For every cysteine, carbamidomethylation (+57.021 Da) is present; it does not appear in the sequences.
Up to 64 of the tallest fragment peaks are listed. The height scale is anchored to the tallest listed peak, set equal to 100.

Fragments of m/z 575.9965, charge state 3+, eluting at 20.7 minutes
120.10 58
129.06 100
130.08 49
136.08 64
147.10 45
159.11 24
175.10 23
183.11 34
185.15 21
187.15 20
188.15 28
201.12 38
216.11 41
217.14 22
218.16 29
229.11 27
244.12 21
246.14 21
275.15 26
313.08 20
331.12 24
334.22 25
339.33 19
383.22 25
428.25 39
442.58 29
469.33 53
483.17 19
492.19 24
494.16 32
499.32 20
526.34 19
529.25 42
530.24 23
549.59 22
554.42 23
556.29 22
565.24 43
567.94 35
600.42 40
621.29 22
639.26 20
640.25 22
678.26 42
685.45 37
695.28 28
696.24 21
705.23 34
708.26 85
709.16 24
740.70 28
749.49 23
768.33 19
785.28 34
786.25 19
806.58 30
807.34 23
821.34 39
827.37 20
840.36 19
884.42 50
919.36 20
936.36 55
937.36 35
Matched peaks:
147.10	y1 +K
218.16	y2 +A
331.12	y3 +I
428.25	y4 +P
556.29	y5 +K
785.28	y7 +ND
884.42	y8 +V
442.58	y8^2
600.42	y11^2 +TTI
685.45	y13^2 +GL
749.49	y14^2 +Q
229.11	b2 +LD
129.06	y1-18
313.08	y3-18
768.33	y7-17
201.12	a2
499.32	y9^2 or a5
786.25	y7 M+1
ID: LDQGLTTIVNDKPIAK (prob. 99%)
Formula: C76H132N20O25
Mass error: +0.2 ppm
Matched intensity: 30%
Bond coverage: 10 of 15
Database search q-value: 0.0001
Protein: Hemolectin (Hml, Q9U5D0)
Species: Drosophila melanogaster
Neutral mass: 1724.968 Da
Residues the ladder does not order: L1-D2, G4-L5, T6-I8, N10-D11

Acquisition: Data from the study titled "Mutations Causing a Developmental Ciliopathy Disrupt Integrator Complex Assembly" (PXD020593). The study's record names Drosophila melanogaster and Homo sapiens. Sample details: strain: S2. Enzyme used for proteolysis: trypsin. Acquired on Orbitrap Fusion. Low-resolution MS/MS; allow 0.5 m/z on fragment masses.